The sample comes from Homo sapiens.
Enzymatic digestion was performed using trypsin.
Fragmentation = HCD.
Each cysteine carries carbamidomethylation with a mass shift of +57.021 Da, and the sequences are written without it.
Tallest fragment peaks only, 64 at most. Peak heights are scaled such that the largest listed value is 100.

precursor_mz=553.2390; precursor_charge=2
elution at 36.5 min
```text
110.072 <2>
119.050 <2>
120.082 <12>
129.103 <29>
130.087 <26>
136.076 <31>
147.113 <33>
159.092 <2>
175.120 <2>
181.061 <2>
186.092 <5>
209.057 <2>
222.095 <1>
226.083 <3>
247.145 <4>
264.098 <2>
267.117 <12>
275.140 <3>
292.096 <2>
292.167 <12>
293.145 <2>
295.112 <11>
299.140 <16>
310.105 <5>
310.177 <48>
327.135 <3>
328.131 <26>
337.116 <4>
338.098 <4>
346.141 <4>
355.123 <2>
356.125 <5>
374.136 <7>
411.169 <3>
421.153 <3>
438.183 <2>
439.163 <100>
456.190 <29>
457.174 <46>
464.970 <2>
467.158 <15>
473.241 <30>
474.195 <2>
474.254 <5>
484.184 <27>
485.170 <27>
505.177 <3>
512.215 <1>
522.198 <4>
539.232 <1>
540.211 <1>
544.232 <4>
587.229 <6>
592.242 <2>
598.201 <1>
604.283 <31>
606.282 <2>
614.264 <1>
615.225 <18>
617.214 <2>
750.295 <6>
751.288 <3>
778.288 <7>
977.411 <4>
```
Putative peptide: [Gln->pyro-Glu]-QNEFMYYK
Probability correct: 0.99
Next best: -
Calculated mass: 1104.4586 Da
Error: +4.4 ppm
Intensity explained: 54%
Bond coverage: 6 of 7
Protein: Histone-lysine N-methyltransferase SMYD1 (SMYD1, Q8NB12)
Taxon: Homo sapiens
Residues whose order the peaks leave open: Q1-N2
Ion assignments: [(310.177, "y2"), (147.113, "y1"), (604.283, "y4"), (136.076, "imm(Y)"), (473.241, "y3"), (129.103, "y1-H2O"), (485.170, "b4-NH3"), (484.184, "b4-H2O"), (130.087, "y1-NH3"), (615.225, "b5-H2O"), (120.082, "imm(F)"), (267.117, "int MY-CO"), (292.167, "y2-H2O"), (295.112, "int MY"), (778.288, "b6-H2O"), (338.098, "b3-NH3"), (337.116, "b3-H2O"), (977.411, "y7-NH3"), (544.232, "prec-H2O++"), (327.135, "a3"), (226.083, "b2"), (209.057, "b2-NH3"), (355.123, "b3")]